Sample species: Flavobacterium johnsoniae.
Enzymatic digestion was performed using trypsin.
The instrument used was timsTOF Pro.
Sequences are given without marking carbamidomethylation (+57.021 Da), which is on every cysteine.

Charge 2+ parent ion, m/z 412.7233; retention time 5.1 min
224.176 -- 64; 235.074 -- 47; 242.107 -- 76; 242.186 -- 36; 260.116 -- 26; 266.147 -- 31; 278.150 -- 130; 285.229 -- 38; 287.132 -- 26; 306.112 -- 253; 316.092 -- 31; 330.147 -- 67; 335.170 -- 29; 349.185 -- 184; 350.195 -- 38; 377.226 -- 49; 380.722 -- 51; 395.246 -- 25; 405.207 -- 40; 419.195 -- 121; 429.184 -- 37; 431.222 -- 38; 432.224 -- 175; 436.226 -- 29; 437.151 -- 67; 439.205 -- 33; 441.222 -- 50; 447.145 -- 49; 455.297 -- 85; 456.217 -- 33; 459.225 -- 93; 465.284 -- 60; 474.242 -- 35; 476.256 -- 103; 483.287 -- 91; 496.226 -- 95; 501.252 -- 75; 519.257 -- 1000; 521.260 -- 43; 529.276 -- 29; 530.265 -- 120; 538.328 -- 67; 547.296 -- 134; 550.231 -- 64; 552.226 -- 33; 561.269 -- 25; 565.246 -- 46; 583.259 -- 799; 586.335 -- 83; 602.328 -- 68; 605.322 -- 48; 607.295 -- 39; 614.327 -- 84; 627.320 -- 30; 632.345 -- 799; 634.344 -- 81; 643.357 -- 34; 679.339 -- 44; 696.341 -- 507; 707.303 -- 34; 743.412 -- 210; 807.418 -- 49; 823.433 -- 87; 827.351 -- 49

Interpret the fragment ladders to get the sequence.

Since the precursor at m/z 412.7233 has charge 2+, its neutral mass is 823.432 Da.

y ladder from the C-terminus, baseline water + proton = 19.018:
y2 278.150: +259.132 = possibly K + M
y3 349.185: +71.035 = A
y4 496.226: +147.041 = M(+15.99)
y5 583.259: +87.033 = S
y6 696.341: +113.082 = L/I
Last y ion to whole peptide (MH+): 128.10 = K

b series, read from the N-terminus, beginning at a proton (1.007):
b2 242.186: +241.179 = possibly K + L/I
b4 476.256: +234.070 = possibly M(+15.99) + S
b5 547.296: +71.040 = A
How far from the last b ion to MH+ minus water? 259.13 = possibly K + M

Combined: KLSM(ox)A[259.132 Da]. These steps give only the mass of each gap. Mass does not tell L from I, so L stands for either.

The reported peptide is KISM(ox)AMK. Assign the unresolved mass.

The gap of 259.132 is MK, calculated 259.135.
Its calculated mass is 823.430 Da, and the precursor gives 823.432.

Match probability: 99%
Fragment annotation:
b2-H2O 224.176
b2 242.186
y2 278.150
int(SM(ox)A) 306.112
y3 349.185
prec-CH4SO^2 380.722
int(ISM(ox)A) 419.195
y4-CH4SO 432.224
int(SM(ox)AM) 437.151
b4-NH3 459.225
b4 476.256
y4 496.226
y5-CH4SO 519.257
b5-H2O 529.276
b5-NH3 530.265
b5 547.296
y5-H2O 565.246
y5 583.259
y6-CH4SO 632.345
y6 696.341